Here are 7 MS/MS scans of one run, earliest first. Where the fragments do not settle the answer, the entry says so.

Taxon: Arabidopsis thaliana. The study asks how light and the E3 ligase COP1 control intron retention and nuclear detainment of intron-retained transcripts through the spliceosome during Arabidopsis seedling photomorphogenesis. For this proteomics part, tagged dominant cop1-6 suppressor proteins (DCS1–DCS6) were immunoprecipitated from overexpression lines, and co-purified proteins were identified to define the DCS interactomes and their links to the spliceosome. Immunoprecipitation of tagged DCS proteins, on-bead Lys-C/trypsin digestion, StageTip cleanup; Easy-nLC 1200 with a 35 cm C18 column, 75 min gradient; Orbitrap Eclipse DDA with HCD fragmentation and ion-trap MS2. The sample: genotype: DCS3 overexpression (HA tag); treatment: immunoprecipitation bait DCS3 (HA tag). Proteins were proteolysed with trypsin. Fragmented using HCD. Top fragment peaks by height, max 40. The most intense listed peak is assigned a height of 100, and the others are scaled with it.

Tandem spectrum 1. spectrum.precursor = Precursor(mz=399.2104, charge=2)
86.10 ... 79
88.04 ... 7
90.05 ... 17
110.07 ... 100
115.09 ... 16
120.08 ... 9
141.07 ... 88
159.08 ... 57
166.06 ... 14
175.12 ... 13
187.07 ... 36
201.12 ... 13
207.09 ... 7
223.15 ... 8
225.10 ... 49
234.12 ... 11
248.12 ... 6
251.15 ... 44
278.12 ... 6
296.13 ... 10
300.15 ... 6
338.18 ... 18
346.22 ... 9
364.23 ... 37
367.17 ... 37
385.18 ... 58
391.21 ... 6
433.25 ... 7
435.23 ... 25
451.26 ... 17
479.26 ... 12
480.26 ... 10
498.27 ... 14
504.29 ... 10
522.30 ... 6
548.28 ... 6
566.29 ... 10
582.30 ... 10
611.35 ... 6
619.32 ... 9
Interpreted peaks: 90.05: y1 +A, 385.18: y4 +HSA, 498.27: y5 +I, 611.35: y6 +L, 187.07: b2 +AD, 300.15: b3 +L, 367.17: y4-H2O, 480.26: y5-H2O, 619.32: b6-H2O, 159.08: a2, 207.09: int. HS-H2O, 223.15: int. IH-CO, 225.10: int. HS, 251.15: int. IH, 278.12: int. HSA-H2O, 296.13: int. HSA, 338.18: int. IHS, 364.23: int. LIH, 451.26: int. LIHS, 479.26: int. DLIH, 86.10: immonium L/I, 88.04: immonium D, 110.07: immonium H
Proposed peptide: ADLIHSAA
Confidence: probable
Could also be: none
Modified residues: none
Calculated mass: 796.4079 Da
Observed mass: 796.406 Da

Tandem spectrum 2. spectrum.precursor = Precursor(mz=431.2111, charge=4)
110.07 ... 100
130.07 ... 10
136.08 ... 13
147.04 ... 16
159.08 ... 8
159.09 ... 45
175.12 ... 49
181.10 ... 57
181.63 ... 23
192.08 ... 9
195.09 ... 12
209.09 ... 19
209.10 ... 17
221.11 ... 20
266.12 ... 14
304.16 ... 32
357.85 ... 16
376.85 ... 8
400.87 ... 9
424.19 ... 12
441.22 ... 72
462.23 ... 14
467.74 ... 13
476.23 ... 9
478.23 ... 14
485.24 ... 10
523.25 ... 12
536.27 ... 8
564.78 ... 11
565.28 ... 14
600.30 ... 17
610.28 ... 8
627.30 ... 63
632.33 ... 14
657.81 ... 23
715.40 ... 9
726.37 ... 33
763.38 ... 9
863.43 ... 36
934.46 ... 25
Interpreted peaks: 175.12: y1 +R, 304.16: y2 +E, 441.22: y3 +H, 221.11: y3++, 627.30: y4 +W, 726.37: y5 +V, 863.43: y6 +H, 934.46: y7 +A, 467.74: y7++, 536.27: y8++ +H, 357.85: y8+++, 564.78: y9++ +G, 376.85: y9+++, 600.30: y10++ +A, 657.81: y11++ +D, 523.25: b5, 424.19: y3-NH3, 610.28: y4-NH3, 181.10: int. T(-18.01)P, 195.09: int. GH, 209.10: int. HA, 266.12: int. AGH, 110.07: immonium H, 159.09: immonium W
Proposed peptide: NT(-18.01)PLDAGHAHVWHER
Confidence: favoured
Could also be: none
Observed mass: 1720.815 Da

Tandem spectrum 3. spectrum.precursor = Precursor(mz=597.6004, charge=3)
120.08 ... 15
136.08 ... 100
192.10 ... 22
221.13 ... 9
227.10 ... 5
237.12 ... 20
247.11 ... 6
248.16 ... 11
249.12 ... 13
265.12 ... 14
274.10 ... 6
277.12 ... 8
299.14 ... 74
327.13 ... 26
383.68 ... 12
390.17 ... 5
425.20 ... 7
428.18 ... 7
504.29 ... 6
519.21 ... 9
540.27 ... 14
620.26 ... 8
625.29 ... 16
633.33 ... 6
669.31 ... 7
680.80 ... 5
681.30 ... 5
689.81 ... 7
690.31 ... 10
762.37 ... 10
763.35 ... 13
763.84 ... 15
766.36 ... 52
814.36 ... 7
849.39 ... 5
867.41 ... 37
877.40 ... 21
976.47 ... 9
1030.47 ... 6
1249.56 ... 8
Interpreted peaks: 504.29: y4, 633.33: y5 +E, 762.37: y6 +E, 877.40: y7 +D, 976.47: y8 +V, 1249.56: y11 +SGE, 625.29: y11++, 689.81: y12++ +E, 265.12: b2 +YT, 680.80: y12-H2O++, 247.11: b2-H2O, 237.12: a2, 221.13: int. TF-CO, 249.12: int. TF, 274.10: int. ESG, 277.12: int. FE, 120.08: immonium F, 136.08: immonium Y, 681.30: y12-H2O++ iso1, 690.31: y12++ iso1
Proposed peptide: YTFESGEVDEESNRK at M+1
Confidence: secure
Could also be: none
Modified residues: none
Calculated mass: 1788.7802 Da
Observed mass: 1789.779 Da (M+1 peak)

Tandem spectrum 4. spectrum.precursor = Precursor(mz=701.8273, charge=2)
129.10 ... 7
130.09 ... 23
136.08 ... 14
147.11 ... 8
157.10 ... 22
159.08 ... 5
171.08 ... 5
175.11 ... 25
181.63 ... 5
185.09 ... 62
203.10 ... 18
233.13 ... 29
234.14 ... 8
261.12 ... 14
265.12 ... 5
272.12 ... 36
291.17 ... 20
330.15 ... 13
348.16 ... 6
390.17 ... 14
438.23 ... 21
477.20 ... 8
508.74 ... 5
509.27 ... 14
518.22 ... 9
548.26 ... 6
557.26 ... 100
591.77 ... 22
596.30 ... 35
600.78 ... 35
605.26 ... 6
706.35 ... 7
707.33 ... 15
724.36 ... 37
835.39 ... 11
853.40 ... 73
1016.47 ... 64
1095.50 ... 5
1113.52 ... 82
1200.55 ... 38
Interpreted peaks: 147.11: y1 +K, 234.14: y2 +S, 291.17: y3 +G, 438.23: y4 +F, 509.27: y5 +A, 596.30: y6 +S, 724.36: y7 +Q, 853.40: y8 +E, 1016.47: y9 +Y, 508.74: y9++, 1113.52: y10 +P, 557.26: y10++, 1200.55: y11 +S, 600.78: y11++, 203.10: b2 +TT, 129.10: y1-H2O, 130.09: y1-NH3, 706.35: y7-H2O, 707.33: y7-NH3, 835.39: y8-H2O, 1095.50: y10-H2O, 548.26: y10-H2O++, 591.77: y11-H2O++, 185.09: b2-H2O, 272.12: b3-H2O, 175.11: a2, 159.08: int. SA, 233.13: int. PY-CO, 261.12: int. PY, 330.15: int. SPY-H2O, 348.16: int. SPY, 390.17: int. PYE, 477.20: int. SPYE, 518.22: int. PYEQ, 605.26: int. PYEQS, 136.08: immonium Y
Proposed peptide: TTSPYEQSAFGSK
Confidence: secure
Could also be: none
Modified residues: none
Calculated mass: 1401.6412 Da
Observed mass: 1401.640 Da

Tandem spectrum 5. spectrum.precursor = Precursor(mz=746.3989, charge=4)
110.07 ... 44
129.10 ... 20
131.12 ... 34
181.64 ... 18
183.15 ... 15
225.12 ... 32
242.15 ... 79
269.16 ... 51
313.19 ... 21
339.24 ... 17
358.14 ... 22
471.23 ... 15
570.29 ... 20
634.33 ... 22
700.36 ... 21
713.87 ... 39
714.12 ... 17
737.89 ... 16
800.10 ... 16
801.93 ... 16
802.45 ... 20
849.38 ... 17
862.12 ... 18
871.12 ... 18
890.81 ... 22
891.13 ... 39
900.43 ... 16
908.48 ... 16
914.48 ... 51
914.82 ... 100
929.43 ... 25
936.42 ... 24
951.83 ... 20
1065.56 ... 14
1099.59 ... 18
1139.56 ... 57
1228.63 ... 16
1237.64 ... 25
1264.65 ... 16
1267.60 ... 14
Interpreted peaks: 269.16: y2 +HL, 929.43: y10, 1139.56: y12 +PL, 570.29: y12++, 634.33: y13++ +K, 890.81: y26+++, 914.48: y27+++ +A, 242.15: b2 +IQ, 313.19: b3 +A, 801.93: b15++, 1099.59: b21++, 1264.65: b25++, 225.12: b2-NH3, 339.24: int. KPI, 110.07: immonium H, 914.82: y27+++ iso1
Proposed peptide: IQASGETVGLHHFKPIKPLGSGDTGSVHL
Confidence: probable
Could also be: none
Modified residues: none
Calculated mass: 2981.5723 Da
Observed mass: 2981.566 Da

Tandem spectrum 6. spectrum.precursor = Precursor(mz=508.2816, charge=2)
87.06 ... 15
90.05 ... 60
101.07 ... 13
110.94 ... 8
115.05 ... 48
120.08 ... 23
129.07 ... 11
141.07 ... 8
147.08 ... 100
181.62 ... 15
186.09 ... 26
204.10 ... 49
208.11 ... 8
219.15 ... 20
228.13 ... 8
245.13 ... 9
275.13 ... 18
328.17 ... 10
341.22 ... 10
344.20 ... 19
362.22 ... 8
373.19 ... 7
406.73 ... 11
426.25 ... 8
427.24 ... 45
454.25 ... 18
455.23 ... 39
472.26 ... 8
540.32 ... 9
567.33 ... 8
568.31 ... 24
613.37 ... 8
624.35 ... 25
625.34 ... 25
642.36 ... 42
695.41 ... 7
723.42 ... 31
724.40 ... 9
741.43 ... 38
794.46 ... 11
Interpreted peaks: 90.05: y1 +A, 147.08: y2 +G, 204.10: y3 +G, 275.13: y4 +A, 373.19: b3 +QPF, 472.26: b4 +V, 642.36: b6 +IG, 741.43: b7 +V, 129.07: y2-H2O, 186.09: y3-H2O, 208.11: b2-H2O, 454.25: b4-H2O, 455.23: b4-NH3, 567.33: b5-H2O, 568.31: b5-NH3, 624.35: b6-H2O, 625.34: b6-NH3, 723.42: b7-H2O, 724.40: b7-NH3, 794.46: b8-H2O, 101.07: a1, 87.06: int. GG-CO, 115.05: int. GG, 228.13: int. GVA, 245.13: int. PF, 341.22: int. IGVA, 344.20: int. PFV, 613.37: int. PFVIGV, 120.08: immonium F
Proposed peptide: QPFVIGVAGGA
Confidence: secure
Could also be: none
Modified residues: none
Calculated mass: 1014.5498 Da
Observed mass: 1014.549 Da

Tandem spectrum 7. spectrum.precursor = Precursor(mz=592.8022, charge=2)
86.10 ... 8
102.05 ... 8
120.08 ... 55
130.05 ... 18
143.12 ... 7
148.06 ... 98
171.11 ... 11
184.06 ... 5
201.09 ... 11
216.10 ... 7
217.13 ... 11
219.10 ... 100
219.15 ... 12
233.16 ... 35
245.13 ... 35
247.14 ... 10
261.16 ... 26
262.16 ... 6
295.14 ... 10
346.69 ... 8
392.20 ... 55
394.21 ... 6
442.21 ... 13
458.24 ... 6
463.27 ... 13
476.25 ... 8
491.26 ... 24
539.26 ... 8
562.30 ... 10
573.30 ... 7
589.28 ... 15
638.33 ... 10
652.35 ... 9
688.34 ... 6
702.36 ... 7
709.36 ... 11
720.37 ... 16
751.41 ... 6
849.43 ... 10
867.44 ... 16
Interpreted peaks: 148.06: y1 +E, 219.10: y2 +A, 709.36: y6, 261.16: b2 +FL, 476.25: b4 +SQ, 573.30: b5 +P, 720.37: b6 +F, 867.44: b7 +F, 130.05: y1-H2O, 201.09: y2-H2O, 458.24: b4-H2O, 702.36: b6-H2O, 849.43: b7-H2O, 233.16: a2, 143.12: int. VA-CO, 171.11: int. VA, 216.10: int. SQ, 217.13: int. PF-CO, 219.15: int. FV-CO, 245.13: int. PF, 247.14: int. FV, 295.14: int. FF, 392.20: int. PFF, 394.21: int. FFV, 491.26: int. PFFV, 562.30: int. PFFVA, 86.10: immonium L/I, 102.05: immonium E, 120.08: immonium F
Proposed peptide: FLSQPFFVAE
Confidence: secure
Could also be: none
Modified residues: none
Calculated mass: 1183.5914 Da
Species: Arabidopsis thaliana
Observed mass: 1183.590 Da